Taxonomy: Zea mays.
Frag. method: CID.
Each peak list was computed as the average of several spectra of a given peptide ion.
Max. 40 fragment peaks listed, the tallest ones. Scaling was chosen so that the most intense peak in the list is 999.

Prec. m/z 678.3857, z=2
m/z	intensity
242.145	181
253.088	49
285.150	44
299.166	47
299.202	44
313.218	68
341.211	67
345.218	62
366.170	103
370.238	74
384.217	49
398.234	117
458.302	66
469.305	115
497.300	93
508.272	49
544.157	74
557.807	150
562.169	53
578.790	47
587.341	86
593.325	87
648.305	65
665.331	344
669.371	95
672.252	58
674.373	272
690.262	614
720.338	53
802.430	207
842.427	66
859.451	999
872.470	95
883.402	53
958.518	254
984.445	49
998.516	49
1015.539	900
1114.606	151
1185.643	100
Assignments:
* 242.145 = b3
* 285.150 = int VGQ
* 313.218 = a4
* 341.211 = b4
* 345.218 = y3
* 370.238 = a5
* 398.234 = b5
* 458.302 = y4
* 469.305 = a6
* 497.300 = b6
* 508.272 = y10++
* 557.807 = y11++
* 587.341 = y5
* 593.325 = y12++
* 669.371 = prec-H2O++
* 674.373 = y6
* 802.430 = y7
* 842.427 = y8-NH3
* 859.451 = y8
* 958.518 = y9
* 998.516 = y10-NH3
* 1015.539 = y10
* 1114.606 = y11
* 1185.643 = y12
Sequences that fit: {"GIAVGVGQSEILGR": "firm"}
Mods: none; Calculated mass: 1354.7569 Da; Stretches of unproven order: G1-I2, L12-R14